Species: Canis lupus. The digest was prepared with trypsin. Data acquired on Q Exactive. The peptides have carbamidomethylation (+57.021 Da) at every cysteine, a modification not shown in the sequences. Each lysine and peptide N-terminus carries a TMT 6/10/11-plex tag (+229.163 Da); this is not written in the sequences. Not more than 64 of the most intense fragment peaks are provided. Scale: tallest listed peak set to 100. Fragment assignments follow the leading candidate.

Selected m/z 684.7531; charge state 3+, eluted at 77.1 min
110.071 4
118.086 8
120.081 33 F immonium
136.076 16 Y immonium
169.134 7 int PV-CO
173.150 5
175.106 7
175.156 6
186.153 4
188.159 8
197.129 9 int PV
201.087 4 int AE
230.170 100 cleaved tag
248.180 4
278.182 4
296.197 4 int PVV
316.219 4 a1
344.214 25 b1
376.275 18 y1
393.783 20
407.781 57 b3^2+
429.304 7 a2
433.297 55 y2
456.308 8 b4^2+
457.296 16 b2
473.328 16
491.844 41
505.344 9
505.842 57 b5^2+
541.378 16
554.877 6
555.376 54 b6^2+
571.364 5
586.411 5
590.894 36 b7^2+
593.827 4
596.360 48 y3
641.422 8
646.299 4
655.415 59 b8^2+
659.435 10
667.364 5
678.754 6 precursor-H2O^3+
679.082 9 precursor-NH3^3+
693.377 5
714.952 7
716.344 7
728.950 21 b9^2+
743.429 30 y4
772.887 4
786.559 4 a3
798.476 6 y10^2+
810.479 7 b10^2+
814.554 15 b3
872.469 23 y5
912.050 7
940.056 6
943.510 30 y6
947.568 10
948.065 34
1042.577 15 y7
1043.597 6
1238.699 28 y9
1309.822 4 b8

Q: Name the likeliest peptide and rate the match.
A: NLKPVVAEFYGK
Certainty: 99%
Alternative assignments: nothing close

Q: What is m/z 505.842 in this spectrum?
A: Peak m/z 505.842 -> b5^2+: the first 5 residues (NLKPV), charge 2+.

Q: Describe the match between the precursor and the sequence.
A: The error is -0.6 ppm relative to the theoretical m/z of 684.7535.